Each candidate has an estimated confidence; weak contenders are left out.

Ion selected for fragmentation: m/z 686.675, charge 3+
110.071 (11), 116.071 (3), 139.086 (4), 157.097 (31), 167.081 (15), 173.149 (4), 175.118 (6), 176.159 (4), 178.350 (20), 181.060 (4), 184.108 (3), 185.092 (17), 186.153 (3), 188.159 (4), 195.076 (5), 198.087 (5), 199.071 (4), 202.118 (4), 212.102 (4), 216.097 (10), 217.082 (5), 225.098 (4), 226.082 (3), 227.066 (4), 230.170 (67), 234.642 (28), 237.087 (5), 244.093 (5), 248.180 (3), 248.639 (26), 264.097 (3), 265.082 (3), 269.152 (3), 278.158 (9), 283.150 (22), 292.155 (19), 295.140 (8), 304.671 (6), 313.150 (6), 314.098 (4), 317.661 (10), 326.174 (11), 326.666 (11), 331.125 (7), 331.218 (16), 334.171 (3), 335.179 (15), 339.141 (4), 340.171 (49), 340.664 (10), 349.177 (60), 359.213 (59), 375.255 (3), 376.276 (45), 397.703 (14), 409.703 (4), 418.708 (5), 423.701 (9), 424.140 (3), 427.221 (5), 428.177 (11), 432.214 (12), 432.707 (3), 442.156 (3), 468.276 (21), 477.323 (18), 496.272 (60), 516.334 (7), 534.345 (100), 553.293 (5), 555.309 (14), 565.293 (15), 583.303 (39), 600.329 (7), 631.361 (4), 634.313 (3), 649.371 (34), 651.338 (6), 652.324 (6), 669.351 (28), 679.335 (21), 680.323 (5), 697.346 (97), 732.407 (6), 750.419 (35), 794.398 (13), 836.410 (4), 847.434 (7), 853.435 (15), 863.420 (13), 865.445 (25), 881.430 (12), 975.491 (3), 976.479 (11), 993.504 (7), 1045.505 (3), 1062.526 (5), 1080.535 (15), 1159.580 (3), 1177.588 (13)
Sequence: (+229.16)-EHSNPSPSQDTDGTK(+229.16)
How sure: 99%
Mods: a TMT 6/10/11-plex tag on the N-terminus and a TMT 6/10/11-plex tag on K15; Molecular formula: C79[13C]8H138N22[15N]2O33; Monoisotopic mass: 2057.0067 Da; Matched intensity: 83%; Cleavages seen: 14 of 14; Protein match: Signal-induced proliferation-associated 1-like protein 3 (SIPA1L3, O60292); Residues: 95-109; Taxon: Homo sapiens; Measured neutral mass: 2057.003 Da; Order not shown by the fragments: none
Assignments: Imm-H 110.071; int. PS-CO 157.097; int. PS-H2O 167.081; int. NP-CO 184.108; int. PS 185.092; int. SQ-H2O 198.087; int. DT-H2O 199.071; int. NP 212.102; int. SQ 216.097; int. DT 217.082; int. HS 225.098; cleaved tag 230.170; int. QD 244.093; b2 2+ 248.639; b3-H2O 2+ 283.150; b3 2+ 292.155; int. PSQ-H2O 295.140; int. PSQ 313.150; int. SQD 331.125; a1 331.218; int. HSN 339.141; b4-H2O 2+ 340.171; b4-NH3 2+ 340.664; b4 2+ 349.177; b1 359.213; y1 376.276; b5 2+ 397.703; int. PSQD 428.177; b6-H2O 2+ 432.214; b6-NH3 2+ 432.707; a2 468.276; y2 477.323; b2 496.272; y3-H2O 516.334; y3 534.345; a3 555.309; b3-H2O 565.293; b3 583.303; y4-H2O 631.361; y4 649.371; a4 669.351; b4-H2O 679.335; b4-NH3 680.323; b4 697.346; y5-H2O 732.407; y5 750.419; b5 794.398; y6-H2O 847.434; a6 853.435; b6-H2O 863.420; y6 865.445; b6 881.430; y7-H2O 975.491; y7-NH3 976.479; y7 993.504; y8-H2O 1062.526; y8 1080.535; y9-H2O 1159.580; y9 1177.588

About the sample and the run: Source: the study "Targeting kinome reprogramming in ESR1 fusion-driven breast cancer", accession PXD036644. The study covers Homo sapiens and Mus musculus. The protein sample was treated with trypsin for digestion. How were the spectra acquired? On LTQ Orbitrap, using HCD.